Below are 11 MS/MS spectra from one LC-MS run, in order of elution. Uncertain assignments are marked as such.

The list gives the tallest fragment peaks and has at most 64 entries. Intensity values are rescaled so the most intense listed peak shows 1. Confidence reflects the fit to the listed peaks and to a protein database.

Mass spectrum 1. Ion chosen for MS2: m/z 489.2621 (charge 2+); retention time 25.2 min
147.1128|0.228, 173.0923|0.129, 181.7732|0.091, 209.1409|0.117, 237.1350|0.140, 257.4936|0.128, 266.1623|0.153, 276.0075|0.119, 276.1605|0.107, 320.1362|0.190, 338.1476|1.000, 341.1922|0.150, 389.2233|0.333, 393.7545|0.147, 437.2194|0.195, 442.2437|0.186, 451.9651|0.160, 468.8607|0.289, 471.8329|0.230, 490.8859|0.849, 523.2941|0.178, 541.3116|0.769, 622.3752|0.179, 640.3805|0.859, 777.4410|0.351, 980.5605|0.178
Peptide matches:
#1 AEHVVTGHK (almost certain, 99%)
Elemental formula: C42H68N14O13 | Share of listed intensity explained: 67% | Backbone bonds with an ion: 6 of 8
Matched peaks:
mz,ion
147.1128,y1
173.0923,a2
209.1409,internal HV-CO
237.1350,internal HV
266.1623,y2-H2O
320.1362,b3-H2O
338.1476,b3
341.1922,y3
389.2233,y7(2+)
437.2194,b4
442.2437,y4
541.3116,y5
622.3752,y6-H2O
640.3805,y6
777.4410,y7

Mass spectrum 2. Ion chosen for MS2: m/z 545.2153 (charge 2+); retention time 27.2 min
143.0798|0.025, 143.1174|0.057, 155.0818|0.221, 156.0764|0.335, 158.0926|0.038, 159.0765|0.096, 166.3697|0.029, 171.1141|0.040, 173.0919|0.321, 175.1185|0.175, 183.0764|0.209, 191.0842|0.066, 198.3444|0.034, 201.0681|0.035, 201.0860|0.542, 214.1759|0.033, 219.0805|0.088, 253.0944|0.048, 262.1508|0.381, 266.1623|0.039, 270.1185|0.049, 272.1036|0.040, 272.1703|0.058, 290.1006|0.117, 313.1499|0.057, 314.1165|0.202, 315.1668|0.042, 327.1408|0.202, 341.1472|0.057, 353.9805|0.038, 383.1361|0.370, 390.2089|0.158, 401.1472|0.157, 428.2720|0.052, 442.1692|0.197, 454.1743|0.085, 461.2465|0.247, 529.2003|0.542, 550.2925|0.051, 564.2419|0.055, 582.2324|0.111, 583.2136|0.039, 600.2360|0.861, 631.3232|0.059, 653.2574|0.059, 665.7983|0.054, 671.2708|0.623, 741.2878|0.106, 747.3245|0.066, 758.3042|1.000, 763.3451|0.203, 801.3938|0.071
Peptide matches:
#1 EAMSAASDGNH (almost certain, 99%)
Elemental formula: C41H64N14O19S | Share of listed intensity explained: 67% | Backbone bonds with an ion: 9 of 10
Matched peaks:
mz,ion
143.0798,internal AA
156.0764,y1
159.0765,internal SA
173.0919,a2
183.0764,b2-H2O
191.0842,internal MS-CO
201.0681,internal MS-H2O
201.0860,b2
219.0805,internal MS
253.0944,y2-NH3
270.1185,y2
314.1165,b3-H2O
327.1408,y3
401.1472,b4-H2O
442.1692,y4
529.2003,y5
582.2324,y6-H2O
583.2136,y6-NH3
600.2360,y6
653.2574,y7-H2O
671.2708,y7
741.2878,y8-NH3
758.3042,y8

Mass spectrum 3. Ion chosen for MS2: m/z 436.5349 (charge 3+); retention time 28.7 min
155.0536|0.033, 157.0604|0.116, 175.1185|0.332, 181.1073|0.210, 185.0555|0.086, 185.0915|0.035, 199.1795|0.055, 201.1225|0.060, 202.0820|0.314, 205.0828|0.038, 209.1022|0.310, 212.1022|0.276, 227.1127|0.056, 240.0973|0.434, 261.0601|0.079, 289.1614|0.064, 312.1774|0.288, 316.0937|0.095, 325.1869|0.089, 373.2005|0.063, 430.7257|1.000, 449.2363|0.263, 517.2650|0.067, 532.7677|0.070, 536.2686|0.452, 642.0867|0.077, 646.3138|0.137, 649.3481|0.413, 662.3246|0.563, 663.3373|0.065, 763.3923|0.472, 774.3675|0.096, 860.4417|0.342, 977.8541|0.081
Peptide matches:
#1 SNMDPNLSHHR (almost certain, 99%)
Elemental formula: C52H82N20O18S | Share of listed intensity explained: 64% | Backbone bonds with an ion: 8 of 10
Matched peaks:
mz,ion
175.1185,y1
185.0555,b2-NH3
201.1225,internal LS
202.0820,b2
212.1022,internal PN
312.1774,y2
316.0937,b3-NH3
325.1869,internal PNL
373.2005,y6-H2O(2+)
430.7257,y7(2+)
449.2363,y3
536.2686,y4
649.3481,y5
763.3923,y6
860.4417,y7

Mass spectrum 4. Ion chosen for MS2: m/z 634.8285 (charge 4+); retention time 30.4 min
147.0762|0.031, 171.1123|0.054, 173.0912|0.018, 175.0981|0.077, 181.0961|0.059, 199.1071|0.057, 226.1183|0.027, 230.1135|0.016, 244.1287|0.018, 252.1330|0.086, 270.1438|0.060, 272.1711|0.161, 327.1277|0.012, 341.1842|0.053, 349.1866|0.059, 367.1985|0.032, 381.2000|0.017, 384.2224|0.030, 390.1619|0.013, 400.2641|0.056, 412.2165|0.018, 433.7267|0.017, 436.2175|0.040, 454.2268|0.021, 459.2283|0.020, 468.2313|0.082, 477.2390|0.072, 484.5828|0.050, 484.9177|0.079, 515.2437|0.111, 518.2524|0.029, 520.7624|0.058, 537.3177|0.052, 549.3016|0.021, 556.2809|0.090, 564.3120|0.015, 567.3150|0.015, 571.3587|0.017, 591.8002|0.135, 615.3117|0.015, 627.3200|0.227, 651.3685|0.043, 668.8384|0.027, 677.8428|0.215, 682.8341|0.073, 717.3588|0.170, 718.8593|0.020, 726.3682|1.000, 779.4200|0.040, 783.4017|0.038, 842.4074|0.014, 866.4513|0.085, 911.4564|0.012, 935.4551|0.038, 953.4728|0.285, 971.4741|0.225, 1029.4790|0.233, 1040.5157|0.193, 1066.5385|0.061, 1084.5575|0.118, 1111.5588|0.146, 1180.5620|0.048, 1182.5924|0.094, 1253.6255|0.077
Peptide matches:
#1 SSTNKPPATSIPTAAASSSQNHKPR with an M+1 precursor (almost certain, 99%)
Elemental formula: C105H175N35O38 | Share of listed intensity explained: 82% | Backbone bonds with an ion: 18 of 24
Matched peaks:
mz,ion
147.0762,a2
171.1123,internal PT-CO
173.0912,internal AT
181.0961,internal PT-H2O
199.1071,internal PT
226.1183,internal TAA-H2O
230.1135,internal AAS
244.1287,internal TAA
252.1330,internal PAT-H2O
270.1438,internal PAT
272.1711,y2
367.1985,internal PPAT
390.1619,b4
400.2641,y3
412.2165,internal PTAAA
433.7267,y7(2+)
454.2268,internal PPATS
477.2390,b10-H2O(2+)
484.5828,y14(3+)
484.9177,y14(3+) isotope
518.2524,b5
520.7624,y9(2+)
537.3177,y4
556.2809,y10(2+)
567.3150,internal PPATSI
591.8002,y11(2+)
615.3117,b6
627.3200,y12(2+)
651.3685,y5
668.8384,b14-NH3(2+)
677.8428,y13(2+)
717.3588,y14-H2O(2+)
726.3682,y14(2+)
779.4200,y6
783.4017,b8
866.4513,y7
953.4728,y8
971.4741,b10
1040.5157,y9
1066.5385,b11-H2O
1084.5575,b11
1111.5588,y10
1182.5924,y11
1253.6255,y12

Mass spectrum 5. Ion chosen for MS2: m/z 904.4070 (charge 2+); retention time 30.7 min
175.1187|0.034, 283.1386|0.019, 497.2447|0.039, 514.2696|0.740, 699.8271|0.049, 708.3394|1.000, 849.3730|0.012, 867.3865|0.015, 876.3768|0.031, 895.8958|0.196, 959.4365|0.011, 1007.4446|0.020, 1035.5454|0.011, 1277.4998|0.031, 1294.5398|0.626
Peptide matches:
#1 GGYDGPQGR[Methyl]GGYDGPQGR (less likely, 35%)
#2 something else (more likely than not, 65%)
Matched peaks:
mz,ion
175.1187,y1
283.1386,internal GPQ
497.2447,y5-NH3
514.2696,y5
699.8271,y14-NH3(2+)
708.3394,y14(2+)
849.3730,y8
867.3865,y17-NH3(2+)
895.8958,parent-NH3(2+)
959.4365,b10
1277.4998,b13-NH3
1294.5398,b13

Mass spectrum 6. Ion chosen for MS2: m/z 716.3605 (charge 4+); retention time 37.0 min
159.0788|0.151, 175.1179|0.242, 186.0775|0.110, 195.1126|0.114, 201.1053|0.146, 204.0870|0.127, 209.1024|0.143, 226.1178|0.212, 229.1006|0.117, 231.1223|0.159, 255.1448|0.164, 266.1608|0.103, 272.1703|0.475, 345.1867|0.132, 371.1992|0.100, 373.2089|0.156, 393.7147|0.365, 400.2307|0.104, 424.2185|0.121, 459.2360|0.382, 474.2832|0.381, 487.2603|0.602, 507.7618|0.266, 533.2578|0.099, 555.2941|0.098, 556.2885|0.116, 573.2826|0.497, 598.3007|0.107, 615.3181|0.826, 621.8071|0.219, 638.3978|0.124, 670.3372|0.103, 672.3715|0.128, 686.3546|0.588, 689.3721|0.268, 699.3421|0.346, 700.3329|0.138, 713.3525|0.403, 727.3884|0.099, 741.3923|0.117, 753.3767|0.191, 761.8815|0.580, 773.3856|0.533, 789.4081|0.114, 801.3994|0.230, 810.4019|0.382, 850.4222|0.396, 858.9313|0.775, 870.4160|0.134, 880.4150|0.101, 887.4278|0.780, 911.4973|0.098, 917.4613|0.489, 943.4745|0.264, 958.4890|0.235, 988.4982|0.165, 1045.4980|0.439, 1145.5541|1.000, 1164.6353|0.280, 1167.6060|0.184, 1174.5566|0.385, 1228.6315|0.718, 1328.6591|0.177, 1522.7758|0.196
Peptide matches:
#1 KHPTPQPMPMPPPPPSVSANSAQSQPR with an M+1 precursor (almost certain, 99%)
Elemental formula: C124H197N37O37S2 | Share of listed intensity explained: 70% | Backbone bonds with an ion: 19 of 26
Matched peaks:
mz,ion
175.1179,y1
195.1126,internal PP
201.1053,internal PM-CO
226.1178,internal PQ
229.1006,internal PM
255.1448,y2-NH3
266.1608,b2
272.1703,y2
345.1867,b6(2+)
393.7147,b7(2+)
400.2307,y3
424.2185,internal PTPQ
459.2360,b8(2+)
487.2603,y4
507.7618,b9(2+)
573.2826,b10(2+)
615.3181,y5
621.8071,b11(2+)
670.3372,b12(2+)
686.3546,y6
689.3721,b6
713.3525,y14(2+)
753.3767,y15-NH3(2+)
761.8815,y15(2+)
773.3856,y7
801.3994,y16-H2O(2+)
810.4019,y16(2+)
850.4222,b16-H2O(2+)
858.9313,y17(2+)
887.4278,y8
917.4613,b8
943.4745,b18-H2O(2+)
1045.4980,y10
1145.5541,b10
1328.6591,y13

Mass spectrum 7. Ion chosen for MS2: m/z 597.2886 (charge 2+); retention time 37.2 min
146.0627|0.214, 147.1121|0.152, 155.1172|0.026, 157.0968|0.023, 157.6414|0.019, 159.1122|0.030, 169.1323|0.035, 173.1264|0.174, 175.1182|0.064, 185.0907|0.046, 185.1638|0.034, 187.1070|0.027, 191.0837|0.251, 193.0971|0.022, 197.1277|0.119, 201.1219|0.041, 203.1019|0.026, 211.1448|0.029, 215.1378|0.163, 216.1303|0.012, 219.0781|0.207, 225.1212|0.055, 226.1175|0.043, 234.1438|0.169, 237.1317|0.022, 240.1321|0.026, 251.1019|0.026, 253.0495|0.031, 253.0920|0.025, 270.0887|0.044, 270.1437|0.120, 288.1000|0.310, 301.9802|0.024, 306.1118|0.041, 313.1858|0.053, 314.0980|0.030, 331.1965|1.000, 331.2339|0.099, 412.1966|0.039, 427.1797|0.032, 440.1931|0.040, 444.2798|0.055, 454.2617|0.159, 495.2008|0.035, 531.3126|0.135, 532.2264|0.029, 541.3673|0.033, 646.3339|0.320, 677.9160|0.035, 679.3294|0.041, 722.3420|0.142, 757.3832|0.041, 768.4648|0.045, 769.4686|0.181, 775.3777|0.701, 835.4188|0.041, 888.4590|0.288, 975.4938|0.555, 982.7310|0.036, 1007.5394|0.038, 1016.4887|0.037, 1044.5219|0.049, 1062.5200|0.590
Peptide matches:
#1 MSSLEDSLPSK (almost certain, 99%)
Elemental formula: C49H84N12O20S | Share of listed intensity explained: 69% | Backbone bonds with an ion: 10 of 10
Matched peaks:
mz,ion
147.1121,y1
157.0968,internal PS-CO
173.1264,internal SL-CO
185.0907,internal PS
191.0837,a2
201.1219,internal SL
211.1448,internal LP
216.1303,y2-H2O
219.0781,b2
234.1438,y2
288.1000,b3-H2O
306.1118,b3
313.1858,y3-H2O
331.1965,y3
444.2798,y4
531.3126,y5
646.3339,y6
775.3777,y7
888.4590,y8
975.4938,y9
1044.5219,y10-H2O
1062.5200,y10

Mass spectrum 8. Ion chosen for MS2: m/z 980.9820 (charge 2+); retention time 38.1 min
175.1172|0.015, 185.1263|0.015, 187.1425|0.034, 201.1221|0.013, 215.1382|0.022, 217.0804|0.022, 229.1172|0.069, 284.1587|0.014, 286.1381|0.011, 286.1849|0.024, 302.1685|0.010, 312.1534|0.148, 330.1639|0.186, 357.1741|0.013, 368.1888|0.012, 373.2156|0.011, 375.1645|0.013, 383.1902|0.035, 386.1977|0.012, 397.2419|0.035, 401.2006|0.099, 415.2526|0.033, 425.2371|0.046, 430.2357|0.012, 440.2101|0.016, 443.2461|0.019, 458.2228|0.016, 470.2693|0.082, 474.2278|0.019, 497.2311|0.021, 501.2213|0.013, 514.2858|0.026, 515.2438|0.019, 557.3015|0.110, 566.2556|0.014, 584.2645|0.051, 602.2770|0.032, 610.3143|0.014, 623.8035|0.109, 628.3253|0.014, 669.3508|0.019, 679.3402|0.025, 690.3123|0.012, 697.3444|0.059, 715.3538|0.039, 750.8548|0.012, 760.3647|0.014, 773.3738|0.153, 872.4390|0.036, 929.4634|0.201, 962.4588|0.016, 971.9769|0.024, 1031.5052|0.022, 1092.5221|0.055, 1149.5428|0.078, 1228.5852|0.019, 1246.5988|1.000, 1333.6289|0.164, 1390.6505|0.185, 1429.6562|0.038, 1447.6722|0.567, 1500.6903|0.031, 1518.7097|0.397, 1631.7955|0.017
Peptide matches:
#1 IDTIAGGSPGYGVSESPSPR[Methyl] (more likely than not, 70%)
#2 something else (less likely, 30%)
Matched peaks:
mz,ion
185.1263,internal IA
187.1425,internal TI-CO
201.1221,a2
215.1382,internal TI
217.0804,internal DT
229.1172,b2
286.1849,y2
302.1685,a3
312.1534,b3-H2O
330.1639,b3
373.2156,y3
375.1645,internal PGYG
401.2006,internal DTIA
415.2526,a4
425.2371,b4-H2O
443.2461,b4
470.2693,y4
514.2858,b5
557.3015,y5
610.3143,b7-H2O
623.8035,y12(2+)
628.3253,b7
697.3444,b8-H2O
715.3538,b8
750.8548,y16-H2O(2+)
773.3738,y7
872.4390,y8
929.4634,y9
971.9769,parent-H2O(2+)
1092.5221,y10
1149.5428,y11
1228.5852,y12-H2O
1246.5988,y12
1333.6289,y13
1390.6505,y14
1429.6562,y15-H2O
1447.6722,y15
1500.6903,y16-H2O
1518.7097,y16
1631.7955,y17

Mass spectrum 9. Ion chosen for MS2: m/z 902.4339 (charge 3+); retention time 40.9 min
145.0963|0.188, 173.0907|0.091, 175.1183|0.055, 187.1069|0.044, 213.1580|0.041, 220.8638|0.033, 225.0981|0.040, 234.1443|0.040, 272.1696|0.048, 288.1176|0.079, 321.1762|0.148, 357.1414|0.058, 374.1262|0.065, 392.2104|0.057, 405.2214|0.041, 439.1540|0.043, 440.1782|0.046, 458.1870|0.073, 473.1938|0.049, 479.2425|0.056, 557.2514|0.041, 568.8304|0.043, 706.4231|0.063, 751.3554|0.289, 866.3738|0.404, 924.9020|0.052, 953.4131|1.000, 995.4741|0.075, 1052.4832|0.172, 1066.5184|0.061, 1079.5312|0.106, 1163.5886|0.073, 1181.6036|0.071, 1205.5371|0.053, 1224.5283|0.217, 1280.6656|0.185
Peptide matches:
#1 TADSTVALVHSVVSNGDVSN[Deamidated]GNTSASSK (highly likely, 90%)
Elemental formula: C109H181N33O47 | Share of listed intensity explained: 82% | Backbone bonds with an ion: 13 of 27
Matched peaks:
mz,ion
145.0963,a2
173.0907,b2
187.1069,internal SV
213.1580,internal LV
225.0981,internal HS
234.1443,y2
288.1176,b3
321.1762,y3
357.1414,b4-H2O
374.1262,internal SNGD
392.2104,y4
458.1870,b5-H2O
479.2425,y5
557.2514,b6-H2O
751.3554,y8
866.3738,y9
953.4131,y10
1052.4832,y11
1163.5886,b12-H2O
1181.6036,b12
1224.5283,y13
1280.6656,b13

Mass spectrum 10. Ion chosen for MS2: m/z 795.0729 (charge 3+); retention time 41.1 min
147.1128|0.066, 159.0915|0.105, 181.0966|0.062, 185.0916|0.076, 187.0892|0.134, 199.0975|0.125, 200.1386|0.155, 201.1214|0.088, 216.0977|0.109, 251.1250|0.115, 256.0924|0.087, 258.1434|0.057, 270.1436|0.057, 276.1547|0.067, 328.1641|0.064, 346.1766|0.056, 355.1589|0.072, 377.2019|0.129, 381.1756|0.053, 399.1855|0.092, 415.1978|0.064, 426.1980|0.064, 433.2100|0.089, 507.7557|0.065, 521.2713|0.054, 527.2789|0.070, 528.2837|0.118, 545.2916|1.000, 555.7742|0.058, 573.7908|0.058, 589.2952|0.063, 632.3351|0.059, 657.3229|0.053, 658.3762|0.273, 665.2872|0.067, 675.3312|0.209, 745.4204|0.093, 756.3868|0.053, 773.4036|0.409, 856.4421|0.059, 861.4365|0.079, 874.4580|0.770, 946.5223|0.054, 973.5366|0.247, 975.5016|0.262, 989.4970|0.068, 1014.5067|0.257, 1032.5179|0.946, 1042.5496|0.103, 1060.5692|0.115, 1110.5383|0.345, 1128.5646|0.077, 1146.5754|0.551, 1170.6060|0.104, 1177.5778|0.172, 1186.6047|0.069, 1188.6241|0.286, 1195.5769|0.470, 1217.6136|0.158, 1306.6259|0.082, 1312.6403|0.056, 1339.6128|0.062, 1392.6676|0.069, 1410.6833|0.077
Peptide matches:
#1 AKPTFSIEVSQYGTTDLPATEK (almost certain, 99%)
Elemental formula: C106H167N25O37 | Share of listed intensity explained: 76% | Backbone bonds with an ion: 15 of 21
Matched peaks:
mz,ion
147.1128,y1
200.1386,b2
201.1214,internal SI
216.0977,internal SQ
258.1434,y2-H2O
270.1436,internal PAT
276.1547,y2
328.1641,internal PTF-H2O
346.1766,internal PTF
377.2019,y3
399.1855,internal PATE
433.2100,internal PTFS
507.7557,y10-H2O(2+)
527.2789,y5-H2O
528.2837,b5-NH3
545.2916,y5
589.2952,y11-H2O(2+)
632.3351,b6
658.3762,y6
675.3312,internal PTFSIE
745.4204,b7
756.3868,y7-NH3
773.4036,y7
856.4421,b8-H2O
874.4580,b8
973.5366,b9
975.5016,y9
1014.5067,y10-H2O
1032.5179,y10
1042.5496,b10-H2O
1060.5692,b10
1110.5383,b21-NH3(2+)
1170.6060,b11-H2O
1177.5778,y11-H2O
1188.6241,b11
1195.5769,y11
1306.6259,y12-NH3
1392.6676,y13-H2O
1410.6833,y13

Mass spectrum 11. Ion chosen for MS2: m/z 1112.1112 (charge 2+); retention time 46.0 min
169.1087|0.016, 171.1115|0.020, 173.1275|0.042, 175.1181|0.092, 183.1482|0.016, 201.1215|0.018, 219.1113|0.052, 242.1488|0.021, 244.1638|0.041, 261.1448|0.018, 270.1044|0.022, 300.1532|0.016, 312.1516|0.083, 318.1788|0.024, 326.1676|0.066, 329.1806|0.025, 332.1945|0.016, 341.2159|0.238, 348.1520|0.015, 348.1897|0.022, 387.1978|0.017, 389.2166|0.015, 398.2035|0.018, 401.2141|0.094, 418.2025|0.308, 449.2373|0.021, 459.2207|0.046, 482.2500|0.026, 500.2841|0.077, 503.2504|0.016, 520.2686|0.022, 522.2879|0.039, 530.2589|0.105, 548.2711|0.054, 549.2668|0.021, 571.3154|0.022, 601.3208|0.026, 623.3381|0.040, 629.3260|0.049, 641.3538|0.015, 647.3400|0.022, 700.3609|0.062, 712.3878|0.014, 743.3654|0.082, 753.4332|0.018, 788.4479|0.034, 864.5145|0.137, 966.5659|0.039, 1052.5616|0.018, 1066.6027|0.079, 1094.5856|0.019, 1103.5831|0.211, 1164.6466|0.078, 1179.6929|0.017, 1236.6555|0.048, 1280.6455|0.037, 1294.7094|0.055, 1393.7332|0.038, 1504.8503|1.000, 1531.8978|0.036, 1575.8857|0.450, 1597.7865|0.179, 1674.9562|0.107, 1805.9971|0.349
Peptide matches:
#1 ESIFAVAPLDLTTPVDVLPPK with an M+1 precursor (highly likely, 90%)
Elemental formula: C104H168N22O31 | Share of listed intensity explained: 58% | Backbone bonds with an ion: 9 of 20
Matched peaks:
mz,ion
171.1115,internal AV
173.1275,internal SI-CO
201.1215,internal SI
219.1113,internal FA
242.1488,internal AVA
244.1638,y2
300.1532,internal TTP
312.1516,b3-H2O
318.1788,internal FAV
326.1676,internal PLD
332.1945,internal IFA
341.2159,y3
348.1897,internal SIF
389.2166,internal FAVA
459.2207,b4-H2O
530.2589,b5-H2O
548.2711,b5
629.3260,b6-H2O
647.3400,b6
700.3609,b7-H2O
788.4479,y15(2+)
864.5145,y8
1066.6027,y10
1179.6929,y11
1294.7094,y12
1504.8503,y14
1575.8857,y15
1674.9562,y16

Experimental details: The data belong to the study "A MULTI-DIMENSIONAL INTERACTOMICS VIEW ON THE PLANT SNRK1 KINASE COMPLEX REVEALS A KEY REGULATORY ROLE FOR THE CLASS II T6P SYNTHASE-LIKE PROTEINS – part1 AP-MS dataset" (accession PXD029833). The origin of the sample is Arabidopsis thaliana. Enzyme: trypsin.